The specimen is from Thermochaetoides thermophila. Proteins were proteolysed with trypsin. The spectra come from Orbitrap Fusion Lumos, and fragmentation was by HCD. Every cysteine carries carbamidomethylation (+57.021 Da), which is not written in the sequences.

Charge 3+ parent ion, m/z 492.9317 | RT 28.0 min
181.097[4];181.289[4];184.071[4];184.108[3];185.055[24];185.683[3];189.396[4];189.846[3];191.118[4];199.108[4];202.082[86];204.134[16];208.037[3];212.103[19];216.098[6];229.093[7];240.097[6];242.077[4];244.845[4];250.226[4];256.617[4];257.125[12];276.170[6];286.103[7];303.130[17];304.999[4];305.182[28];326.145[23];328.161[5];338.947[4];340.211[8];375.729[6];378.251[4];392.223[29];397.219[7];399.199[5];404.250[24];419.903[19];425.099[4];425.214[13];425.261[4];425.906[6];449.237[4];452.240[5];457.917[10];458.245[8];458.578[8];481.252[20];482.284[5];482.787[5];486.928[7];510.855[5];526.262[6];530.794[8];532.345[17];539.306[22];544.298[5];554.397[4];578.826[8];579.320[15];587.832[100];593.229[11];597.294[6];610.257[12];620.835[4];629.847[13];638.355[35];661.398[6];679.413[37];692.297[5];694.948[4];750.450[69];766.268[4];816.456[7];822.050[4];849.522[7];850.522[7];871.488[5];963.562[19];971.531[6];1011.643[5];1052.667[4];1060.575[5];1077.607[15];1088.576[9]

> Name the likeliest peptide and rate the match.
1) SNTPNNVAFKVTGK, 0.99

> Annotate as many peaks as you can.
internal TP-H2O	181.097
b_2-H2O	184.071
internal PN-CO	184.108
b_2-NH3	185.055
internal TP	199.108
b_2	202.082
y_2	204.134
internal PN	212.103
internal NT	216.098
internal NN	229.093
internal FK	276.170
b_3-NH3	286.103
b_3	303.130
y_3	305.182
internal PNN	326.145
internal NNV	328.161
y_6(2+)	340.211
y_7(2+)	375.729
y_11(3+)	392.223
internal NNVA	399.199
y_4	404.250
internal PNNV	425.214
y_8(2+)	425.261
y_12(3+)	425.906
y_9(2+)	482.284
y_9(2+) 13C	482.787
parent-H2O(3+)	486.928
y_10-NH3(2+)	530.794
y_5	532.345
y_10(2+)	539.306
y_11-H2O(2+)	578.826
y_11-NH3(2+)	579.320
y_11(2+)	587.832
b_6-H2O	610.257
y_12-NH3(2+)	629.847
y_12(2+)	638.355
y_6-H2O	661.398
y_6	679.413
y_7	750.450
y_8	849.522
y_8 13C	850.522
y_9	963.562
y_10-NH3	1060.575
y_10	1077.607